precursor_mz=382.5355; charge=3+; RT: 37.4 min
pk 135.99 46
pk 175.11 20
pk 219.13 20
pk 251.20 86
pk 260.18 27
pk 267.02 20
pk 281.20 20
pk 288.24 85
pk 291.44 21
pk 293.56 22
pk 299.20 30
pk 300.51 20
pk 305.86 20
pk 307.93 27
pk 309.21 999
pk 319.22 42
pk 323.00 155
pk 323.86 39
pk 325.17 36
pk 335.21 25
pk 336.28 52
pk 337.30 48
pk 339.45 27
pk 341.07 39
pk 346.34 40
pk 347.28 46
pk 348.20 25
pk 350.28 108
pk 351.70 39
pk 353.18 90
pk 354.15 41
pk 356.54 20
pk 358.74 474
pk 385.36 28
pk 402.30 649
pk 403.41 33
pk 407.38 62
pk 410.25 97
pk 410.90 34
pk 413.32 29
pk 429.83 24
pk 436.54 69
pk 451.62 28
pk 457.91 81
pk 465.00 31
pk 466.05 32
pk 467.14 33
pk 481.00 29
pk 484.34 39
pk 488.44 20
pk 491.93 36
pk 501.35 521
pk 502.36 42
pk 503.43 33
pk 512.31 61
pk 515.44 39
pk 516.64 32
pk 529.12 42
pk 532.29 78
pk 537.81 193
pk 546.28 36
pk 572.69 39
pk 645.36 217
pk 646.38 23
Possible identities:
1. AC(+57.02)HYIVNLR: 0.99
PTMs: carbamidomethylation on C2 | Elemental formula: C50H80N16O13S | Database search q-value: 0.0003
Assignments: y1 175.11; y4²⁺ 251.20; y2 288.24; b5²⁺ 323.00; y3 402.30; y3 iso1 403.41; y7²⁺ 457.91; y4 501.35; y4 iso1 502.36; b4 532.29; y8²⁺ 537.81; b5 645.36; b5 iso1 646.38

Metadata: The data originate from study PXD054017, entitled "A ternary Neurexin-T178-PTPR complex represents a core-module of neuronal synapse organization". Organisms in this study: Mus musculus and Rattus norvegicus. Experimental condition: material: brain membrane fraction; treatment: affinity purification with anti-CAC1E; method: Orbitrap Elite, CID top10. Digestion protease: trypsin. Spectra were acquired by CID fragmentation. Fragment masses are of low resolution, good to about 0.5 m/z.